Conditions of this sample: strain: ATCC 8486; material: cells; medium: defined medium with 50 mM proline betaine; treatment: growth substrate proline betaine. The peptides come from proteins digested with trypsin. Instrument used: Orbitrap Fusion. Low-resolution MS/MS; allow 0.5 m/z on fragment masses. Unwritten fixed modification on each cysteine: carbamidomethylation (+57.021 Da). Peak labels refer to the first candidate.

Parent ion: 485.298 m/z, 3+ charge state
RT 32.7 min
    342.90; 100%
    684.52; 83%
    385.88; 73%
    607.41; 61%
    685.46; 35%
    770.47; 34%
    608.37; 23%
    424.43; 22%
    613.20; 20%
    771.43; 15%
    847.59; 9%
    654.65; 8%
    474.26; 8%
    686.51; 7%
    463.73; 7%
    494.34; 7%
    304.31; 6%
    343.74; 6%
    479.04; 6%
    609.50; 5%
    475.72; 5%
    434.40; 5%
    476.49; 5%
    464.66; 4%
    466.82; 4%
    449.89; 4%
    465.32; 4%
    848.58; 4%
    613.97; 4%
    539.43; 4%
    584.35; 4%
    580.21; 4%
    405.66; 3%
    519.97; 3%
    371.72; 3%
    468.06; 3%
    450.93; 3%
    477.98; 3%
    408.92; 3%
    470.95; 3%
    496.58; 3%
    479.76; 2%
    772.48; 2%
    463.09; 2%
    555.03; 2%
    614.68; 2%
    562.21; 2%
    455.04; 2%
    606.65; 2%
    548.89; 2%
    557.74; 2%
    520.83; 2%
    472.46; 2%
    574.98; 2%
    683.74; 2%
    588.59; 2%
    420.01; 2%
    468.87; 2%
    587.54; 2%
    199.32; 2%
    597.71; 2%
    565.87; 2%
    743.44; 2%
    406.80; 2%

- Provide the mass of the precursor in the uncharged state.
  Computed: 1452.872 Da. Method: (m/z − 1.00728) × 3.

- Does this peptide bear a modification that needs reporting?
  No.

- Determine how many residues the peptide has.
  The peptide is 13 residues long.

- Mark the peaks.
  304.31: b6^2 | 342.90: y6^2 | 385.88: b7^2 | 424.43: y7^2 | 434.40: b8^2 | 474.26: y4 | 494.34: b5 | 607.41: b6 | 608.37: b6 M+1 | 654.65: b12^2 | 684.52: y6 | 685.46: y6 M+1 | 770.47: b7 | 771.43: b7 M+1 | 847.59: y7 | 848.58: y7 M+1

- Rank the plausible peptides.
  HVISGLYPLTLLK, probability 0.99

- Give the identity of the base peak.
  The ion observed at m/z 342.90 is y6^2. It represents the last 6 residues (PLTLLK), charge 2+.